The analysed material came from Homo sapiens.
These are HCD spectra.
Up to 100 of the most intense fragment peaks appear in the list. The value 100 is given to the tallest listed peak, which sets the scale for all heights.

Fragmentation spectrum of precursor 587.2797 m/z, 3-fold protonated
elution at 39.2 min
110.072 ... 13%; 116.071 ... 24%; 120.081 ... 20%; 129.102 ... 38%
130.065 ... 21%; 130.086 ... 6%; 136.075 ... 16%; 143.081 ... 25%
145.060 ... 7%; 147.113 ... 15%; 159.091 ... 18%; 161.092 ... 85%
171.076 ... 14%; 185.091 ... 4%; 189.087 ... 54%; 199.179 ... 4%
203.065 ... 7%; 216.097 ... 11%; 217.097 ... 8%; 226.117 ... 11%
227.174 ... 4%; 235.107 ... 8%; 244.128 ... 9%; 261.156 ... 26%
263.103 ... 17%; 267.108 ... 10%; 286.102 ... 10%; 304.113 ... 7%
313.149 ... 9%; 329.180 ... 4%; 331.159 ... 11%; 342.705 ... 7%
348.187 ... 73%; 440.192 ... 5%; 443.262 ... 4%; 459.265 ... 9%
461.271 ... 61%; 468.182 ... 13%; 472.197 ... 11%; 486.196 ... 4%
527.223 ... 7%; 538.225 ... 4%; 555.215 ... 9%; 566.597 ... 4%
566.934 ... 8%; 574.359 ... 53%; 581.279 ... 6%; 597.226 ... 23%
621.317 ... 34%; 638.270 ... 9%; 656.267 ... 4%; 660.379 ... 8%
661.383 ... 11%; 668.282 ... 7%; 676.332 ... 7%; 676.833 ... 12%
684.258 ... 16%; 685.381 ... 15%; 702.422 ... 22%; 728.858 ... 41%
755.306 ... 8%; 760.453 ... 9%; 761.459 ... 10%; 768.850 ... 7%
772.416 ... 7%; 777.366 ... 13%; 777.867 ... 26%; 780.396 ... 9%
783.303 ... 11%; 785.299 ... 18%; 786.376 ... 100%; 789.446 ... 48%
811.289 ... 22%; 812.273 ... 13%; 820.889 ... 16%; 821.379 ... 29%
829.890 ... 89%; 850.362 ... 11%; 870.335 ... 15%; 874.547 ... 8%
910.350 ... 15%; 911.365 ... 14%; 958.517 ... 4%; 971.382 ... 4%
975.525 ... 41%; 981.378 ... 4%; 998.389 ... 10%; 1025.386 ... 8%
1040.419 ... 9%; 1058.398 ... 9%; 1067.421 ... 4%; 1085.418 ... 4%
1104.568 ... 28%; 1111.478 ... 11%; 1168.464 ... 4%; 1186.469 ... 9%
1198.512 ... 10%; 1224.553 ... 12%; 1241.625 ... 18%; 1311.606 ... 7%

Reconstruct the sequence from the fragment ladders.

For precursor m/z 587.2797 and charge 3+: neutral mass 1758.817 Da.

The y series goes from the C-terminus, and its starting value is water plus a proton (19.018):
y1 147.113: +128.095 = K
y2 261.156: +114.043 = N
y3 348.187: +87.031 = S
y4 461.271: +113.084 = L/I
y5 574.359: +113.088 = L/I
y7 789.446: +215.087 = a mass that would fit N + T, or Q + S
y8 975.525: +186.079 = W
y9 1104.568: +129.043 = E
y10 1241.625: +137.057 = H
Remaining mass between the last y ion and MH+: 518.20 = a gap that this step does not resolve

The b ions, taken from the N-terminus, build up from a proton (1.007):
b2 189.087: +188.080 = a mass that would fit G + M, or S + T
b3 304.113: +115.026 = D
b? 656.267: +352.154 = a gap that this step does not resolve
b? 785.299: +129.032 = E
b? 971.382: +186.083 = W
b? 1186.469: +215.087 = a mass that would fit N + T, or Q + S

b 304.113 plus y 1241.625 differs from the neutral mass plus two protons by 215.09 = a mass that would fit N + T, or Q + S

The steps fix [188.080]D[215.09]HEW[215.087]LLSNK, where a mass stands for residues that they leave open. Leu and Ile weigh the same, so both are written L.

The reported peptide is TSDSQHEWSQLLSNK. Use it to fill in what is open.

TS accounts for the 188.080 gap (calc. 188.080).
SQ accounts for the 215.09 gap (calc. 215.091).
SQ accounts for the 215.087 gap (calc. 215.091).
The peptide's calculated mass is 1758.817 Da.

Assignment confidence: high
Peak identities: {"imm. H": 110.07, "y1-H2O": 129.10, "y1-NH3": 130.09, "y1": 147.11, "imm. W": 159.09, "a2": 161.09, "b2-H2O": 171.08, "b2": 189.09, "internal-LL-CO": 199.18, "internal-SD": 203.07, "internal-SQ": 216.10, "internal-LL": 227.17, "y2-NH3": 244.13, "y2": 261.16, "internal-HE": 267.11, "b3-H2O": 286.10, "b3": 304.11, "internal-SQL": 329.18, "y3-NH3": 331.16, "y6-H2O++": 342.71, "y3": 348.19, "y4-H2O": 443.26, "y4": 461.27, "internal-DSQH": 468.18, "b8++": 486.20, "y5": 574.36, "parent-H2O+++": 581.28, "y10++": 621.32, "b6": 656.27, "y11-NH3++": 676.83, "y6-NH3": 685.38, "y12++": 728.86, "y7-NH3": 772.42, "y13-H2O++": 777.37, "y13-NH3++": 777.87, "b7": 785.30, "y13++": 786.38, "y7": 789.45, "y14-H2O++": 820.89, "y14-NH3++": 821.38, "y14++": 829.89, "b8": 971.38, "y8": 975.53, "y9": 1104.57, "b10-H2O": 1168.46, "b10": 1186.47, "y10": 1241.63}